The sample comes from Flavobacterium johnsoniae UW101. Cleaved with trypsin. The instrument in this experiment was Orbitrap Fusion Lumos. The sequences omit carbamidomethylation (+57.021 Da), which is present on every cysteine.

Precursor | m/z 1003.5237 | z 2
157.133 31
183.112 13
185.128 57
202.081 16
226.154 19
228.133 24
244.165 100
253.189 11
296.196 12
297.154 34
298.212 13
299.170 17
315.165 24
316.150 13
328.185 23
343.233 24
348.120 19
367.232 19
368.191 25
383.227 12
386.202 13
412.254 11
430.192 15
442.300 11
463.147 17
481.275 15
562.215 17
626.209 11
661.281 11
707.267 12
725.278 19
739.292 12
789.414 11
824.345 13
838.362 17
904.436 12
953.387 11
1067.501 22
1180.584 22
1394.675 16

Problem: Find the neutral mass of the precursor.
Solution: Using (m/z − 1.00728) × 2, the mass is 2005.033 Da.

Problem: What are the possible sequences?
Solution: IALNSIDVLYDSMEVVPK 0.99

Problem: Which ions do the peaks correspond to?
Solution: 244.165 [y2+], 185.128 [b2+], 297.154 [LNS-H2O internal], 157.133 [a2+], 343.233 [y3+], 228.133 [LN internal], 315.165 [LNS internal], 328.185 [IDV internal], 1180.584 [y10+], 1067.501 [y9+], 348.120 [SME internal], 226.154 [y2-H2O+], 463.147 [DSME internal], 299.170 [ALN internal], 202.081 [NS internal], 1394.675 [y12+], 481.275 [b5-H2O+], 430.192 [NSID internal], 298.212 [b3+], 386.202 [ALNS internal], 316.150 [SID internal], 296.196 [VVP internal], 904.436 [y8+], 789.414 [y7+], 442.300 [y4+], 412.254 [b4+]